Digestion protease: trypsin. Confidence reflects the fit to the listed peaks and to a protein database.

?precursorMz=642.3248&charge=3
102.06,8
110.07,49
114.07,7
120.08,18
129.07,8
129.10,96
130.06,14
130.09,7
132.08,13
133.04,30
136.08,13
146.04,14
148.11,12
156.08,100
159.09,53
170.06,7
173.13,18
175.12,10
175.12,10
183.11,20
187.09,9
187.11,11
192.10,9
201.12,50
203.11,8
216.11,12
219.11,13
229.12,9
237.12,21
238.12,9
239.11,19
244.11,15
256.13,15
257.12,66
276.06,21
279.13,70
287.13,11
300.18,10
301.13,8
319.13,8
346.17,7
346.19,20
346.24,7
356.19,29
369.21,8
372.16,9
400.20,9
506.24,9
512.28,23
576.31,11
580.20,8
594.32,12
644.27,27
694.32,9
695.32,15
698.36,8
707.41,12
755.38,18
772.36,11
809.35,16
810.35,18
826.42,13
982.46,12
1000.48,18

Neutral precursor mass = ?
The expression (m/z − 1.00728) × 3 evaluates to 1923.953 Da.

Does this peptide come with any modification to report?
Yes. What should be reported: carbamidomethylation on C8.

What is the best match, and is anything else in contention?
EVKPGTLC(+57.02)DVAGWGVVTH
Estimated confidence: near certain
Alternatives: nothing close

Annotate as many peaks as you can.
y1 +H at 156.08 | y2 +T at 257.12 | y2(2+) at 129.07 | y3 +V at 356.19 | y5 +GV at 512.28 | y6 +W at 698.36 | y7 +G at 755.38 | y8 +A at 826.42 | b2 +EV at 229.12 | b9 at 1000.48 | y2-H2O at 239.11 | b6-H2O at 594.32 | b7-H2O at 707.41 | b9-H2O at 982.46 | a1 at 102.06 | a2 at 201.12 | GW-CO internal at 216.11 | PGT-H2O internal at 238.12 | GW internal at 244.11 | PGT internal at 256.13 | C(+57.02)D internal at 276.06 | GWG internal at 301.13 | PGTL internal at 369.21 | AGWG internal at 372.16 | GWGV internal at 400.20 | PGTLC(+57.02)D internal at 644.27 | immonium H at 110.07 | immonium C(cam) at 133.04 | immonium W at 159.09

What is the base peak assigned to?
You are looking at y1 at m/z 156.08, which corresponds to the last residue (H), charge 1+.

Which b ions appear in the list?
b2 and b9.